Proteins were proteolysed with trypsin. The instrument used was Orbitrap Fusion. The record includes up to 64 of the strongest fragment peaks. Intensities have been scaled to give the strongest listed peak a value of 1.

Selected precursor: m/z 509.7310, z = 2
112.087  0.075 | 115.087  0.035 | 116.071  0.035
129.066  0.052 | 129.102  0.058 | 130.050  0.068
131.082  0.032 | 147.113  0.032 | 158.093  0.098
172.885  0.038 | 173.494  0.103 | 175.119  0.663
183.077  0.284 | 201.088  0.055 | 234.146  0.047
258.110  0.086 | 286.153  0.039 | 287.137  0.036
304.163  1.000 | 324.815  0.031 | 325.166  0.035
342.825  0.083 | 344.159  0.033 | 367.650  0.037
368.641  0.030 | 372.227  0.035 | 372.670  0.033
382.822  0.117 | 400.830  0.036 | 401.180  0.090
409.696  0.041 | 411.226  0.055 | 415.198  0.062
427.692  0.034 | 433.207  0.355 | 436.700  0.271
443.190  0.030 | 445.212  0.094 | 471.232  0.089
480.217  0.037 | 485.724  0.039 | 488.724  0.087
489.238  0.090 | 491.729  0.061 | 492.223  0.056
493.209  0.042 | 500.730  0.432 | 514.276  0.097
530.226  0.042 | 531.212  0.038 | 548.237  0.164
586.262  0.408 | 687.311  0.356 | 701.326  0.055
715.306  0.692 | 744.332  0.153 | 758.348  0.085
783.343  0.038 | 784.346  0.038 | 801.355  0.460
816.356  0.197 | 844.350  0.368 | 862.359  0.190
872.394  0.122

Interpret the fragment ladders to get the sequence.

Neutral mass 1017.447 Da (precursor m/z 509.7310, 2+).

In the y series, reading runs from the C-terminus and begins at water plus a proton (19.018):
y1 175.119: +156.101 = R
y2 304.163: +129.044 = E
y3 433.207: +129.044 = E
y4 548.237: +115.030 = D
MH+ minus the last y ion: 470.22 = a stretch of undetermined residues

b series, read from the N-terminus, beginning at a proton (1.007):
b1 130.050: +129.043 = tentatively E
b2 201.088: +71.038 = A
b3 258.110: +57.022 = G
b5 471.232: +213.122 = maybe G + R, or N + V; order not shown
b6 586.262: +115.030 = D
b7 715.306: +129.044 = E
b8 844.350: +129.044 = E
Taking water and the last b ion from MH+ leaves 156.09 = R

Putting the steps together: (129.043 Da)AG(213.122 Da)DEER. This is not a full sequence.

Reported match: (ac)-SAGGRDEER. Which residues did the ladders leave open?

The gap of 129.043 is (ac)-S, calculated 129.043.
The gap of 213.122 is GR, calculated 213.123.
Total: 1017.448 Da calculated, 1017.447 Da from the precursor.

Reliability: confident
Fragment assignments: R-NH3 immonium (112.087) | int(AG) (129.066) | b1 (130.050) | y1-NH3 (158.093) | y1 (175.119) | b2-H2O (183.077) | b2 (201.088) | b3 (258.110) | y2-H2O (286.153) | y2-NH3 (287.137) | y2 (304.163) | y5-NH3++ (344.159) | y6-NH3++ (372.670) | y7-NH3++ (401.180) | y7++ (409.696) | y3-H2O (415.198) | y3 (433.207) | y8-NH3++ (436.700) | y8++ (445.212) | b5 (471.232) | parent-H2O++ (500.730) | y4-H2O (530.226) | y4-NH3 (531.212) | y4 (548.237) | b6 (586.262) | y5-NH3 (687.311) | b7 (715.306) | y6-NH3 (744.332) | y7-NH3 (801.355) | a8 (816.356) | b8 (844.350) | y8-NH3 (872.394)